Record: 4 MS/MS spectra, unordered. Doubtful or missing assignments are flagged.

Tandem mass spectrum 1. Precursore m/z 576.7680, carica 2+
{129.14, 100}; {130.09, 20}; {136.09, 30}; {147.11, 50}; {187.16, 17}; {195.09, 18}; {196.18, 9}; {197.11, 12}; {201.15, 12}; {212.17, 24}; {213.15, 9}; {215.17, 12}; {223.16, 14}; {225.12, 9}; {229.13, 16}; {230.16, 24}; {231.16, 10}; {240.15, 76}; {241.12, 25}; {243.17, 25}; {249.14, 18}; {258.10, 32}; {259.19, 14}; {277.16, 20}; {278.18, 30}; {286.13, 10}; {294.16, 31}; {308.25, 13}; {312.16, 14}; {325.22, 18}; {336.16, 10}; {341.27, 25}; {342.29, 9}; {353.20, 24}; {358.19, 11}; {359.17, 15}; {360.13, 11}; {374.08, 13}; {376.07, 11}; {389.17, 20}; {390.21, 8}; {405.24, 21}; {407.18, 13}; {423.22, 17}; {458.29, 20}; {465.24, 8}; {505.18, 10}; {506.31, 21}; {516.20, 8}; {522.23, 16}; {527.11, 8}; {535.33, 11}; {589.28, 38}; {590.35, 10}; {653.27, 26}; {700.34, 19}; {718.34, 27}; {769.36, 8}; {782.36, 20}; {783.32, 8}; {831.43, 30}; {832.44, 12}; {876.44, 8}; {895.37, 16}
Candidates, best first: {"EQLEMVEM[Oxidation]K": "leaning", "EQLEM[Oxidation]VEMK": "doubtful"}
The doubt is over which residue is modified.
From protein: Periaxin (Prx, O55103); Measured neutral mass: 1151.521 Da
Explained peaks for the leading candidate: y1-H2O at 129.14; b2-H2O at 240.15; y1 at 147.11; b2 at 258.10; y2 at 294.16; y5 at 653.27; a2 at 230.16; b3-H2O at 353.20; y2-NH3 at 277.16; y6 at 782.36; y3 at 423.22; y7 at 895.37; y4 at 522.23; y4-NH3 at 505.18; y6 isotope at 783.32

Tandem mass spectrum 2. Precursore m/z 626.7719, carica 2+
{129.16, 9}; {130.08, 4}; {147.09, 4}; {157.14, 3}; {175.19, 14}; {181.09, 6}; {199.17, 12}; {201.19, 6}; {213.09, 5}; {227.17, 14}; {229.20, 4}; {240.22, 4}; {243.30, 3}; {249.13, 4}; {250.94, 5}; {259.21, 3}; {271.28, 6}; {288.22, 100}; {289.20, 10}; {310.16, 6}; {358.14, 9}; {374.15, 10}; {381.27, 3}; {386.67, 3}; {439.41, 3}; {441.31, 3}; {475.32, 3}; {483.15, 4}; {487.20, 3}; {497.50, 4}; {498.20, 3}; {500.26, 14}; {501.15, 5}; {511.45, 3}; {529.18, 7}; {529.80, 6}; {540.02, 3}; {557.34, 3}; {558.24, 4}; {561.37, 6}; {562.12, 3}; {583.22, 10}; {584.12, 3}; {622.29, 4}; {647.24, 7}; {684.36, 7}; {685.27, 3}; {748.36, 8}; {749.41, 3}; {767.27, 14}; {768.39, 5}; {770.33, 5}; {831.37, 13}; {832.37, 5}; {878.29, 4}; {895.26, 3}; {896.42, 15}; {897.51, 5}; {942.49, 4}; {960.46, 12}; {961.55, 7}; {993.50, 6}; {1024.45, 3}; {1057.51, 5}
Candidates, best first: {"MPEM[Oxidation]TM[Oxidation]PDIR": "confident"}
Modified residues: oxidation on M4 and oxidation on M6; From protein: Periaxin (Prx, O55103); Measured neutral mass: 1251.529 Da
Explained peaks: y2 at 288.22; y1 at 175.19; y4 at 500.26; b3 at 358.14; y6 at 748.36; y5 at 647.24; a2 at 201.19; y4 isotope at 501.15; b2 at 229.20; y1-H2O at 157.14; y6 isotope at 749.41; y8 at 1024.45; b4-H2O at 487.20

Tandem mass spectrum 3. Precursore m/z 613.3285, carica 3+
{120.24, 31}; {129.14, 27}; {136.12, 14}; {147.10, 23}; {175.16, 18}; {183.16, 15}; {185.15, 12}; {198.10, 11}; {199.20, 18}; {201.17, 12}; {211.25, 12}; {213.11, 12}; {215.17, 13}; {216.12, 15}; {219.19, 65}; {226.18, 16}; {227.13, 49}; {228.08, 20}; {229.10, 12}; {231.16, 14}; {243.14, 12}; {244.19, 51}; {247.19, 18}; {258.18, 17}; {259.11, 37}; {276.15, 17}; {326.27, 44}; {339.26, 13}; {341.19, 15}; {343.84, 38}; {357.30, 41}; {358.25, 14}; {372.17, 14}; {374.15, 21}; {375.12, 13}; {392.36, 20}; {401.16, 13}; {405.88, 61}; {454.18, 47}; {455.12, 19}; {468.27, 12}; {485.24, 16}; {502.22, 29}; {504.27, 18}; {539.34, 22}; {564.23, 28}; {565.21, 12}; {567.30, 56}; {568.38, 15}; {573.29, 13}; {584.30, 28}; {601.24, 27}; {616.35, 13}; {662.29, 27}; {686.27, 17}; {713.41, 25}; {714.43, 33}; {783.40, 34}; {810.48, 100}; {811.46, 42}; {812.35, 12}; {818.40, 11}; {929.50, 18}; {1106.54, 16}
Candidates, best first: {"LPEM[Oxidation]QVSQVPEVQLPK": "confident"}
Modified residues: oxidation on M4; From protein: Periaxin (Prx, O55103); Measured neutral mass: 1836.964 Da
Explained peaks: y7 at 810.48; y7^2+ at 405.88; y2 at 244.19; y2-NH3 at 227.13; y7 isotope at 811.46; y3 at 357.30; b7-H2O at 783.40; b6 at 714.43; y5 at 584.30; y1-H2O at 129.14; y6 at 713.41; y1 at 147.10; b8 at 929.50; y4 at 485.24; y2-H2O at 226.18; a2 at 183.16; y3 isotope at 358.25; y3-H2O at 339.26; y4^2+ at 243.14; b2 at 211.25; y4-NH3 at 468.27

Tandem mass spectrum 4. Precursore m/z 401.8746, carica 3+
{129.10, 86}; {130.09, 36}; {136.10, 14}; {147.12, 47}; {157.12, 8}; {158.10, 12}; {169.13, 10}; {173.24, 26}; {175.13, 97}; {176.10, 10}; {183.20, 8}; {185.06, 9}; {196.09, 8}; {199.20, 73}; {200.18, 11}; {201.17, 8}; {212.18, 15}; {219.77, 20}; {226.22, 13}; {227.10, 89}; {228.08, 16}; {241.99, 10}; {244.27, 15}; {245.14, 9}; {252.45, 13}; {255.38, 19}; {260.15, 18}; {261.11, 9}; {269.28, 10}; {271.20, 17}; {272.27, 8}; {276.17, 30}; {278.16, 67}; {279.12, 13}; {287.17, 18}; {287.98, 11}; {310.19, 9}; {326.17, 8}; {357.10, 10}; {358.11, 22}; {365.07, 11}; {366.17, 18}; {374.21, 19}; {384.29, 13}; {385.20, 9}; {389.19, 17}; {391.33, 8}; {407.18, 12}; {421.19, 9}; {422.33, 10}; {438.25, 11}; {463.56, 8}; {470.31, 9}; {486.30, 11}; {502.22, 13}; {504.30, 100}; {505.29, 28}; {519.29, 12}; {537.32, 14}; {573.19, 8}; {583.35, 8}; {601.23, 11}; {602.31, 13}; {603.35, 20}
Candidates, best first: {"VPEM[Oxidation]KVPEMK": "confident"}
Modified residues: oxidation on M4; From protein: Periaxin (Prx, O55103); Measured neutral mass: 1202.602 Da
Explained peaks: y4 at 504.30; y1-H2O at 129.10; y2 at 278.16; y1 at 147.12; y4 isotope at 505.29; y5 at 603.35; y3 at 407.18; b5 at 601.23; a2 at 169.13; b3 at 326.17; b8^2+ at 463.56

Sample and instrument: Sample source (organism): Mus musculus. The study asks how inhibiting Hsp90 in the spinal cord changes mu-opioid receptor signaling and morphine pain relief in mice. For proteomics, spinal cord lysates from mice treated intrathecally with the Hsp90 inhibitor 17-AAG or with vehicle (3 mice each) were compared by label-free quantitative proteomics. Sample details: material: spinal cord lysate; extract: SDS-PAGE gel slice, in-gel trypsin digest. Spectra were acquired on Orbitrap Fusion Lumos. Fragment m/z values are accurate only to about 0.5.